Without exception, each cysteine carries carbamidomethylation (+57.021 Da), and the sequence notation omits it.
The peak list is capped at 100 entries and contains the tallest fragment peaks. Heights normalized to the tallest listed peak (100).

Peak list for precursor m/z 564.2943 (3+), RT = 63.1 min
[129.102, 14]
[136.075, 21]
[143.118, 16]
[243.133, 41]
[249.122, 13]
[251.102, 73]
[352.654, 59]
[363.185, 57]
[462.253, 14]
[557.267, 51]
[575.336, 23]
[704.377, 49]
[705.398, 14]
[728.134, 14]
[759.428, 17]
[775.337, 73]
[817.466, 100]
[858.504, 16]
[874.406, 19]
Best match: KGDNAAM[Oxidation]AVIELVSEK [high]
Modifications: oxidation on M7
Elemental formula: C71H123N19O26S
Calculated mass: 1689.8607 Da
Precursor error: +0.2 ppm
Explained intensity: 73%
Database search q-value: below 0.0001
Protein: Large ribosomal subunit protein bL17 (rplQ, A0A9R0NRD0)
Ions assigned:
m/z 363.19: y3
m/z 462.25: y4
m/z 575.34: y5
m/z 704.38: y6
m/z 817.47: y7
m/z 557.27: b6
m/z 352.65: b7^2
m/z 775.34: b8
m/z 874.41: b9
m/z 129.10: y1-H2O
m/z 243.13: IE internal

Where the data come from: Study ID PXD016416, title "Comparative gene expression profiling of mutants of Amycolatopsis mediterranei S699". Organism(s): Amycolatopsis mediterranei S699. Sample details: material: cells. Proteins were subjected to digestion with trypsin. Instrument used: Q Exactive.